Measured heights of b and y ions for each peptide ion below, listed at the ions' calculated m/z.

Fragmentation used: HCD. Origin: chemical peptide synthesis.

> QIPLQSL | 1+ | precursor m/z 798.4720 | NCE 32
132.1019 5 y(1)
242.1499 21 b(2)
339.2027 73 b(3)
347.1925 29 y(3)
557.3293 100 y(5)

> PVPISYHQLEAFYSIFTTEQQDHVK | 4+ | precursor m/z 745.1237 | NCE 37
147.1128 21 y(1)
197.1284 100 b(2)
246.1812 14 y(2)
294.1812 3 b(3)
383.2401 52 y(3)
442.2170 3 y(7)++
461.7427 2 b(8)++
492.7409 9 y(8)++
498.2671 26 y(4)
518.2847 3 b(9)++
543.2647 8 y(9)++
582.8060 5 b(10)++
616.7990 8 y(10)++
618.3246 17 b(11)++
626.3256 23 y(5)
648.3109 3 y(16)+++
673.3409 2 y(11)++
691.8588 5 b(12)++
716.8570 2 y(12)++
754.3842 27 y(6)
798.3887 3 y(13)++
883.4268 34 y(7)
911.4379 4 b(23)+++
922.4781 4 b(8)
984.4745 52 y(8)
1035.5621 2 b(9)
1085.5222 65 y(9)
1164.6047 3 b(10)
1232.5906 56 y(10)
1235.6418 9 b(11)
1345.6747 8 y(11)
1382.7103 3 b(12)
1432.7067 13 y(12)

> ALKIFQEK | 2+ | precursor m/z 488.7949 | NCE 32
147.1128 14 y(1)
185.1284 17 b(2)
276.1554 11 y(2)
313.2234 7 b(3)
396.7343 72 y(6)++
404.2140 13 y(3)
426.3075 18 b(4)
453.2764 20 y(7)++
551.2824 72 y(4)
573.3759 4 b(5)
664.3665 100 y(5)
701.4344 2 b(6)
792.4614 76 y(6)
830.4771 2 b(7)
905.5455 3 y(7)

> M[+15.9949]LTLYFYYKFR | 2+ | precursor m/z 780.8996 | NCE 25
175.1190 11 y(1)
261.1267 69 b(2)
322.1874 14 y(2)
362.1744 37 b(3)
450.2823 11 y(3)
475.2585 12 b(4)
543.7740 9 y(7)++
600.3160 7 y(8)++
613.3456 21 y(4)
620.3096 5 b(9)++
638.3218 12 b(5)
650.8398 47 y(9)++
707.3819 5 y(10)++
776.4090 37 y(5)
785.3902 6 b(6)
923.4774 77 y(6)
948.4536 3 b(7)
1086.5408 100 y(7)
1199.6248 49 y(8)
1300.6725 76 y(9)
1386.6803 2 b(10)
1413.7566 5 y(10)

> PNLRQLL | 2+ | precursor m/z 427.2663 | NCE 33
132.1019 18 y(1)
212.1030 18 b(2)
241.1477 2 b(4)++
245.1860 3 y(2)
305.1770 25 b(5)++
325.1870 1 b(3)
361.7190 5 b(6)++
481.2881 11 b(4)
529.3456 15 y(4)
609.3467 23 b(5)
642.4297 37 y(5)
722.4308 12 b(6)
756.4727 100 y(6)

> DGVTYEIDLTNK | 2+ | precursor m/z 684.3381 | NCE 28
147.1128 2 y(1)
173.0557 9 b(2)
261.1557 8 y(2)
272.1241 29 b(3)
362.2034 14 y(3)
373.1718 22 b(4)
475.2875 12 y(4)
498.2558 3 y(8)++
536.2351 2 b(5)
548.7797 4 y(9)++
590.3144 21 y(5)
665.2777 4 b(6)
703.3985 30 y(6)
778.3618 1 b(7)
832.4411 59 y(7)
995.5044 65 y(8)
1096.5521 100 y(9)
1195.6205 1 y(10)

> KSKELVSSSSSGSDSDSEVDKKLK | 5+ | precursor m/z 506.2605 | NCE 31
147.1128 18 y(1)
216.1343 3 b(2)
244.1656 3 y(6)+++
258.6970 2 y(4)++
260.1969 12 y(2)
343.2158 9 b(6)++
365.7447 7 y(6)++
383.5434 3 y(10)+++
386.7318 3 b(7)++
388.2918 6 y(3)
421.8857 6 y(11)+++
430.2478 7 b(8)++
450.8964 6 y(12)+++
473.7820 41 y(8)++
516.3868 14 y(4)
517.2798 10 b(10)++
531.2955 36 y(9)++
560.7958 4 b(11)++
574.8115 100 y(10)++
586.3559 6 b(5)
589.3066 11 b(12)++
631.4138 13 y(5)
632.3250 89 y(11)++
632.8226 56 b(13)++
675.8410 35 y(12)++
685.4243 8 b(6)
690.3361 3 b(14)++
704.3517 50 y(13)++
730.4822 11 y(6)
747.8677 17 y(14)++
772.4564 5 b(7)
791.3837 5 y(15)++
859.5247 8 y(7)
946.5568 10 y(8)

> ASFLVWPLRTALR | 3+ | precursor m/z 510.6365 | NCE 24
159.0764 8 b(2)
175.1190 1 y(1)
306.1448 8 b(3)
413.7665 11 y(7)++
419.2289 6 b(4)
506.8062 59 y(8)++
518.2973 2 b(5)
556.3404 100 y(9)++
612.8824 73 y(10)++
686.4166 52 y(11)++
729.9326 11 y(12)++

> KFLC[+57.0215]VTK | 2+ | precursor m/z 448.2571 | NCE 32
147.1128 28 y(1)
248.1605 41 y(2)
276.1707 6 b(2)
347.2289 21 y(3)
389.2547 6 b(3)
507.2596 40 y(4)
549.2853 10 b(4)
620.3436 73 y(5)
648.3538 6 b(5)
749.4014 7 b(6)
767.4120 100 y(6)

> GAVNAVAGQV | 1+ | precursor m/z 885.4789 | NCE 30
129.0659 2 b(2)
228.1343 8 b(3)
246.1448 6 y(2)
303.1663 7 y(3)
342.1772 15 b(4)
374.2034 9 y(4)
413.2143 100 b(5)
473.2718 13 y(5)
512.2827 53 b(6)
544.3090 5 y(6)
583.3198 25 b(7)
640.3413 10 b(8)
768.3999 14 b(9)

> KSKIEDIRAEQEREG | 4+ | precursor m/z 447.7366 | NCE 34
181.0951 3 y(3)++
216.1343 32 b(2)
361.1830 11 y(3)
487.7361 15 y(8)++
490.2256 9 y(4)
524.9374 9 y(13)+++
544.2782 100 y(9)++
553.9481 14 y(14)+++
601.7916 51 y(10)++
618.2842 12 y(5)
666.3129 69 y(11)++
722.8550 75 y(12)++
747.3268 3 y(6)
818.3639 6 y(7)

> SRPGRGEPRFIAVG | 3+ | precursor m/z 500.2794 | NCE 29
370.6935 100 b(7)++
628.3489 100 y(12)++

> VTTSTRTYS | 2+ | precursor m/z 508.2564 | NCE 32
106.0499 6 y(1)
201.1234 21 b(2)
269.1132 2 y(2)
389.2031 1 b(4)
490.2508 4 b(5)
526.2620 3 y(4)
627.3097 19 y(5)
714.3417 36 y(6)
747.3995 3 b(7)
815.3893 100 y(7)
916.4371 41 y(8)